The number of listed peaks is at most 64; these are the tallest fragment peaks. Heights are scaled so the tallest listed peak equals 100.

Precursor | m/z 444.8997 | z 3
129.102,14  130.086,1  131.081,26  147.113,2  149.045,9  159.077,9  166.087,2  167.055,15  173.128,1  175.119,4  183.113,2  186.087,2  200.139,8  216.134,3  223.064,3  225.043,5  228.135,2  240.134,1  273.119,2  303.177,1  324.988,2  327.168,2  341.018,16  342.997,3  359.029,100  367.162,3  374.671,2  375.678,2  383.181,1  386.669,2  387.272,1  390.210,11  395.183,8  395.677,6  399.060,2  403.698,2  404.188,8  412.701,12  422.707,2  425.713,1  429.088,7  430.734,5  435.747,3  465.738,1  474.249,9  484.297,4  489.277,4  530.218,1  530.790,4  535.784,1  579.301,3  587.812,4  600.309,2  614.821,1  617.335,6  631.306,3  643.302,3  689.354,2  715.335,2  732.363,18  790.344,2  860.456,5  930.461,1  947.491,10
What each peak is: y1 (175.12) | y2 (303.18) | y3 (390.21) | y4 (489.28) | y5 (617.34) | y6 (732.36) | y7 (860.46) | y7^2 (430.73) | y8 (947.49) | y8^2 (474.25) | y9^2 (530.79) | y10^2 (587.81) | b2 (159.08) | b3 (273.12) | b8^2 (422.71) | y5-NH3 (600.31) | y6-NH3 (715.34) | y8-NH3 (930.46) | y8-NH3^2 (465.74) | y10-NH3^2 (579.30) | y11-NH3^2 (614.82) | a2 (131.08)
Peptide: SANLSKDQVSQR [99%]
Mods: none
Calculated monoisotopic mass: 1331.6793 Da
Mass error: -1.6 ppm
Source protein: Acyl carrier protein, mitochondrial (ACP1, P32463)
Location: 37-48
Termini: one end was not made by the enzyme
Order not fixed by the main ion series: S1-A2

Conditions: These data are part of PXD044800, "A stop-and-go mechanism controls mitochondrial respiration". The sample comes from Saccharomyces cerevisiae. The sample: material: mitochondria. The digestion used trypsin. The experiment used Orbitrap Exploris 480 as its mass spectrometer.